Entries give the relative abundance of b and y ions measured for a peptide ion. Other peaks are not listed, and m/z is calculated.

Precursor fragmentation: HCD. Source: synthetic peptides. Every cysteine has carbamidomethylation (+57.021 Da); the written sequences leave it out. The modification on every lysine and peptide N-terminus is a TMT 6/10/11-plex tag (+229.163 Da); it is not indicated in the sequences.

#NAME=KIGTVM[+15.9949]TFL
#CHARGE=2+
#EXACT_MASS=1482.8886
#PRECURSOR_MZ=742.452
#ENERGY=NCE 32
| m/z (Th) | Rel. Int. | annotation |
| ----- | ----- | ----- |
| 1205.7328 | 3 | b7 |
| 1104.6852 | 6 | b6 |
| 957.6497 | 17 | b5 |
| 858.5813 | 12 | b4 |
| 757.5336 | 5 | b3 |
| 700.5121 | 10 | b2 |
| 676.9042 | 35 | b8++ |
| 603.3701 | 95 | b7++ |
| 587.4281 | 25 | b1 |
| 552.8462 | 100 | b6++ |
| 527.2534 | 3 | y4 |
| 479.3285 | 82 | b5++ |
| 429.7943 | 40 | b4++ |
| 380.2180 | 5 | y3 |
| 279.1703 | 32 | y2 |
| 132.1019 | 2 | y1 |

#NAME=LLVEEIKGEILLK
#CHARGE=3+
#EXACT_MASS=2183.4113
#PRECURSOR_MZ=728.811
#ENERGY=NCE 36
| m/z (Th) | Rel. Int. | annotation |
| ----- | ----- | ----- |
| 1582.9821 | 3 | b10 |
| 1469.8979 | 3 | b9 |
| 1283.8339 | 5 | b7 |
| 1258.8499 | 11 | y7 |
| 926.5760 | 24 | b6 |
| 921.5894 | 100 | y12++ |
| 905.0787 | 43 | b12++ |
| 901.5920 | 70 | y6 |
| 865.0474 | 76 | y11++ |
| 848.5367 | 65 | b11++ |
| 844.5705 | 14 | y5 |
| 815.5132 | 51 | y10++ |
| 813.4919 | 51 | b5 |
| 791.9946 | 65 | b10++ |
| 750.9919 | 38 | y9++ |
| 735.4526 | 95 | b9++ |
| 715.5280 | 35 | y4 |
| 686.4706 | 51 | y8++ |
| 684.4493 | 38 | b4 |
| 670.9313 | 22 | b8++ |
| 642.4206 | 57 | b7++ |
| 629.9286 | 35 | y7++ |
| 602.4438 | 49 | y3 |
| 555.4067 | 38 | b3 |
| 489.3598 | 51 | y2 |
| 456.3383 | 70 | b2 |
| 376.2757 | 76 | y1 |
| 343.2543 | 84 | b1 |

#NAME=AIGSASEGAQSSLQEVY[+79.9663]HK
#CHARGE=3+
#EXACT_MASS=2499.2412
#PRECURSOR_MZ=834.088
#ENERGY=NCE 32
| m/z (Th) | Rel. Int. | annotation |
| ----- | ----- | ----- |
| 1645.8231 | 4 | b15 |
| 1516.7805 | 6 | b14 |
| 1399.6820 | 8 | y9 |
| 1388.7219 | 13 | b13 |
| 1312.6500 | 7 | y8 |
| 1275.6378 | 12 | b12 |
| 1225.6179 | 11 | y7 |
| 1188.6058 | 13 | b11 |
| 1112.5339 | 7 | y6 |
| 1101.5737 | 24 | b10 |
| 1100.5278 | 5 | y18++ |
| 1062.9937 | 5 | b18++ |
| 1043.9858 | 3 | y17++ |
| 1015.4751 | 2 | y16++ |
| 984.4753 | 13 | y5 |
| 973.5152 | 47 | b9 |
| 936.4406 | 3 | y14++ |
| 902.4781 | 26 | b8 |
| 855.4327 | 37 | y4 |
| 845.4566 | 33 | b7 |
| 828.4032 | 100 | y12++ |
| 799.8925 | 4 | y11++ |
| 756.3643 | 62 | y3 |
| 716.4140 | 19 | b6 |
| 700.3447 | 24 | y9++ |
| 656.8286 | 24 | y8++ |
| 629.3820 | 18 | b5 |
| 613.3126 | 22 | y7++ |
| 558.3448 | 9 | b4 |
| 556.7706 | 11 | y6++ |
| 513.3347 | 57 | y2 |
| 492.7413 | 23 | y5++ |
| 471.3128 | 4 | b3 |
| 428.2200 | 26 | y4++ |
| 414.2914 | 17 | b2 |
| 378.6858 | 24 | y3++ |
| 376.2757 | 45 | y1 |
| 301.2073 | 16 | b1 |
| 257.1710 | 11 | y2++ |

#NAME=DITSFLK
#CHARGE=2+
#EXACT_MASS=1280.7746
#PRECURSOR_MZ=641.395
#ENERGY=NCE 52
| m/z (Th) | Rel. Int. | annotation |
| ----- | ----- | ----- |
| 723.4603 | 1 | y4 |
| 646.3609 | 6 | b4 |
| 636.4282 | 1 | y3 |
| 559.3289 | 10 | b3 |
| 489.3598 | 5 | y2 |
| 458.2812 | 14 | b2 |
| 376.2757 | 15 | y1 |
| 345.1971 | 100 | b1 |

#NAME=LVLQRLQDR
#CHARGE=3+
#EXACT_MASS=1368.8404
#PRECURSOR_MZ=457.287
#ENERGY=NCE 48
| m/z (Th) | Rel. Int. | annotation |
| ----- | ----- | ----- |
| 683.4653 | 4 | b4 |
| 555.4067 | 14 | b3 |
| 531.2885 | 15 | y4 |
| 464.7698 | 2 | y7++ |
| 442.3227 | 64 | b2 |
| 420.2869 | 6 | b5++ |
| 418.2045 | 13 | y3 |
| 408.2278 | 1 | y6++ |
| 344.1985 | 1 | y5++ |
| 343.2543 | 100 | b1 |
| 290.1459 | 9 | y2 |
| 175.1190 | 78 | y1 |

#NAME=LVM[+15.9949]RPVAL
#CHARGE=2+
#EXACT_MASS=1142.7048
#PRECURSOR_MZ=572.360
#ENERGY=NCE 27
| m/z (Th) | Rel. Int. | annotation |
| ----- | ----- | ----- |
| 801.4651 | 31 | y7 |
| 745.4592 | 16 | b4 |
| 702.3967 | 8 | y6 |
| 589.3581 | 13 | b3 |
| 555.3613 | 11 | y5 |
| 506.8124 | 64 | b7++ |
| 471.2938 | 22 | b6++ |
| 442.3227 | 31 | b2 |
| 399.2602 | 34 | y4 |
| 373.2332 | 100 | b4++ |
| 343.2543 | 73 | b1 |
| 203.1390 | 24 | y2 |
| 132.1019 | 10 | y1 |

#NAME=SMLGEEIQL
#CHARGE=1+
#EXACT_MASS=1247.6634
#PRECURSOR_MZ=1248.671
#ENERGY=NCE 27
| m/z (Th) | Rel. Int. | annotation |
| ----- | ----- | ----- |
| 1117.5760 | 73 | b8 |
| 989.5175 | 100 | b7 |
| 932.4758 | 4 | y8 |
| 876.4334 | 95 | b6 |
| 801.4352 | 3 | y7 |
| 747.3909 | 43 | b5 |
| 618.3483 | 13 | b4 |
| 561.3268 | 40 | b3 |
| 448.2427 | 20 | b2 |
| 373.2445 | 1 | y3 |
| 317.2022 | 9 | b1 |
| 260.1605 | 2 | y2 |

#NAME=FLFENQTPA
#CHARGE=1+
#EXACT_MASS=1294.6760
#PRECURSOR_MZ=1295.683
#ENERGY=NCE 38
| m/z (Th) | Rel. Int. | annotation |
| ----- | ----- | ----- |
| 1109.5829 | 3 | b7 |
| 1008.5352 | 15 | b6 |
| 880.4766 | 29 | b5 |
| 766.4337 | 38 | b4 |
| 637.3911 | 42 | b3 |
| 490.3227 | 79 | b2 |
| 377.2386 | 100 | b1 |
| 288.1554 | 2 | y3 |
| 187.1077 | 8 | y2 |

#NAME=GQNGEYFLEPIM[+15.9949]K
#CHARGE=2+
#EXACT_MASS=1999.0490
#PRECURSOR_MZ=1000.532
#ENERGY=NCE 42
| m/z (Th) | Rel. Int. | annotation |
| ----- | ----- | ----- |
| 1364.6685 | 2 | b10 |
| 1267.6156 | 21 | b9 |
| 1138.5730 | 22 | b8 |
| 1025.4890 | 58 | b7 |
| 878.4205 | 67 | b6 |
| 733.4479 | 4 | y4 |
| 715.3572 | 100 | b5 |
| 586.3146 | 27 | b4 |
| 529.2932 | 38 | b3 |
| 523.3112 | 4 | y2 |
| 415.2502 | 41 | b2 |
| 376.2757 | 75 | y1 |
| 287.1917 | 39 | b1 |

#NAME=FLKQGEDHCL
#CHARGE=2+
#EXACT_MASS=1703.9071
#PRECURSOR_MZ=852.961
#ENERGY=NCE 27
| m/z (Th) | Rel. Int. | annotation |
| ----- | ----- | ----- |
| 1328.6830 | 7 | y9 |
| 1276.7301 | 31 | b7 |
| 1215.5990 | 5 | y8 |
| 1161.7032 | 5 | b6 |
| 975.6392 | 8 | b4 |
| 847.5806 | 7 | b3 |
| 787.4135 | 55 | b9++ |
| 730.2825 | 5 | y6 |
| 707.3982 | 66 | b8++ |
| 638.8687 | 100 | b7++ |
| 544.2184 | 7 | y4 |
| 429.1915 | 31 | y3 |
| 377.2386 | 8 | b1 |
| 292.1326 | 7 | y2 |